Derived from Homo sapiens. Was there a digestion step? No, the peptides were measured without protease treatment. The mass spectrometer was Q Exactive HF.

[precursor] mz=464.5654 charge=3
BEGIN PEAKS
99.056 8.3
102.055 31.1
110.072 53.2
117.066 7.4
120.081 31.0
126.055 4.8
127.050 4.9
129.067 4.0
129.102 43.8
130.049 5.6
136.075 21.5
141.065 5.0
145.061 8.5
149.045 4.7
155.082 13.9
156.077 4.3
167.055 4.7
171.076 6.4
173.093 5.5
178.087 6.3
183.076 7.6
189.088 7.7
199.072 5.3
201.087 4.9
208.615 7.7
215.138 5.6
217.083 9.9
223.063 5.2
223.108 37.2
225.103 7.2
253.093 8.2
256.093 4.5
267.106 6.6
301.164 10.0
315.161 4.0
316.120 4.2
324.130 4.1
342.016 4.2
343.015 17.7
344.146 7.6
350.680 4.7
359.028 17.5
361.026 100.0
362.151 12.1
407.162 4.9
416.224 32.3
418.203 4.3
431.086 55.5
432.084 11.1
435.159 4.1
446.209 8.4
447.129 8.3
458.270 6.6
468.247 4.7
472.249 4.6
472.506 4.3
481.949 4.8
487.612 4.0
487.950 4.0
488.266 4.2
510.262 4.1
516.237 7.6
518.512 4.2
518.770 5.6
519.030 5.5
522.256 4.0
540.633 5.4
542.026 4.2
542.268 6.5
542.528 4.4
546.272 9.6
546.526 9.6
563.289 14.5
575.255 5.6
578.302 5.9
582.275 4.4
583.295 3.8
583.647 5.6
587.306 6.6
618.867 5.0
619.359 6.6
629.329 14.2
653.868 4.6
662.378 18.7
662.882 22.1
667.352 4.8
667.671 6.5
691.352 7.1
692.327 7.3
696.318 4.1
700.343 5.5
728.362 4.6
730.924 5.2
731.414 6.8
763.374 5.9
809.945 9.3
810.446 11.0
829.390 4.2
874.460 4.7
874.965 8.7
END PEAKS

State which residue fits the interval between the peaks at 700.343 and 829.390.
Gap of 129.047 observed, consistent with residue mass 129.043 for glutamate (E).

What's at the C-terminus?
Glycine [G].

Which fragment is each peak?
110.072 = immonium H, 416.224 = y4, 102.055 = immonium E, 120.081 = immonium F, 563.289 = y5, 362.151 = b3, 301.164 = y3-H2O, 546.272 = y5-NH3, 208.615 = y4++, 344.146 = b3-H2O, 516.237 = b5, 692.327 = y6, 763.374 = y7, 700.343 = b7, 350.680 = b7++, 829.390 = b8, 315.161 = b6++

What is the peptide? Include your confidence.
SHHPGIAEFPSRG
Assignment confidence: almost certain, 99%

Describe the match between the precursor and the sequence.
The error is +0.1 ppm, given a calculated m/z of 464.5653.

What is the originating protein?
Fibrinogen alpha chain (FGA, P02671), residues 562 to 574.

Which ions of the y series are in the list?
y4, y5, y6 and y7.